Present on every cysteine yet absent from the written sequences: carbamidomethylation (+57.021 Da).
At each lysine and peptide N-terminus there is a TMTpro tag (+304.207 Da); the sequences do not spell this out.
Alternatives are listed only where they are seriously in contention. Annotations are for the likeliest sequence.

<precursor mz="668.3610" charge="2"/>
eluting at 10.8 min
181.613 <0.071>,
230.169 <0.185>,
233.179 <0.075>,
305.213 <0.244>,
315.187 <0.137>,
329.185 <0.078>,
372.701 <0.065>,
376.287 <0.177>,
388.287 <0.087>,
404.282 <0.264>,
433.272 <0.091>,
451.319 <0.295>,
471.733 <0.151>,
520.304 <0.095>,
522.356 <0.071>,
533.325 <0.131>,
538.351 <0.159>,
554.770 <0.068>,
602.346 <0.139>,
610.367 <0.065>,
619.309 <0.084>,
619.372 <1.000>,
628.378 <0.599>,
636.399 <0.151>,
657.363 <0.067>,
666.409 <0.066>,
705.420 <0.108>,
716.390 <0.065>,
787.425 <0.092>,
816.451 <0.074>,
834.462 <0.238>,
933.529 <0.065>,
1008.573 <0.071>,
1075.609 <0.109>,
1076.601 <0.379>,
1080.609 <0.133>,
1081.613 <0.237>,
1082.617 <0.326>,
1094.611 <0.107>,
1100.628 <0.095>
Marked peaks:
y1 +K	451.319
y2 +A	522.356
y4 +GG	636.399
b1 +V	404.282
b2 +E	533.325
y5-H3PO4	705.420
y6-H3PO4	834.462
b3-H3PO4	602.346
b5-H3PO4	716.390
b6-H3PO4	787.425
a1	376.287
parent-H3PO4 2+	619.372
intact tag	305.213
Possible identities:
1. VES[Phospho]GGAK (0.99)
Modifications: phosphorylation on S3; Chemical formula: C42[13C]14H97N10[15N]4O20P; Explained intensity: 44%; Cleavages seen: 5 of 6; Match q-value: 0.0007; Residues whose order the peaks leave open: none

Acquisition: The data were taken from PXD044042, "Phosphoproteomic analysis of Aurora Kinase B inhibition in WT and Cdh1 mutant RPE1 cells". Origin (species): Homo sapiens. Conditions of this sample: strain: RPE1; material: cells; tmt mix: wild type and Cdh1 mutant, barasertib and untreated. Protein cleavage by trypsin. The spectra come from Orbitrap Eclipse, and fragmentation was by HCD.